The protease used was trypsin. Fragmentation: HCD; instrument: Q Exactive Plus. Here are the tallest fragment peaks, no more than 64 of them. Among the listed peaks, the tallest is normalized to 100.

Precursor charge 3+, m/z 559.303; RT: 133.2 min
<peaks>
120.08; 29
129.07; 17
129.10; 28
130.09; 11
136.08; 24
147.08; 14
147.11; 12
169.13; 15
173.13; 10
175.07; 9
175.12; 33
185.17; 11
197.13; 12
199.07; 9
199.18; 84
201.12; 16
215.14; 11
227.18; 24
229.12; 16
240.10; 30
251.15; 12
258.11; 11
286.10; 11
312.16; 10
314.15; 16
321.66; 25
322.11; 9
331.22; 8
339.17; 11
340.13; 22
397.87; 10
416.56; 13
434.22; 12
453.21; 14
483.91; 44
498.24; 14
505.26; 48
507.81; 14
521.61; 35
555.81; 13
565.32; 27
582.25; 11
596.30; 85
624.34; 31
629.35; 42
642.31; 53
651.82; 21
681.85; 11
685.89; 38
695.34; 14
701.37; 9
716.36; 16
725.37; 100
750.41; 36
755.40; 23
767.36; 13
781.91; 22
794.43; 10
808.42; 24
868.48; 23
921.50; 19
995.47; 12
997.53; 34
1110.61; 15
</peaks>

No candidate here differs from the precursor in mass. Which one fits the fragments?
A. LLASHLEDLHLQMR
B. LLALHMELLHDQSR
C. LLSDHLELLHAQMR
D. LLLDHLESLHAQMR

Best fit: C

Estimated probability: 0.99
Peaks accounted for: 173.13 [internal LS-CO], 175.12 [y1], 199.18 [a2], 201.12 [internal LS], 227.18 [b2], 251.15 [internal HL], 321.66 [y5^2], 322.11 [internal SDH-H2O], 340.13 [internal SDH], 434.22 [y3], 453.21 [internal LSDH], 483.91 [y12^3], 505.26 [y4], 521.61 [y13^3], 555.81 [y9^2], 624.34 [y10^2], 642.31 [y5], 681.85 [y11^2], 716.36 [y12-H2O^2], 725.37 [y12^2], 755.40 [y6], 781.91 [y13^2], 808.42 [b7], 868.48 [y7], 921.50 [b8], 997.53 [y8], 1110.61 [y9]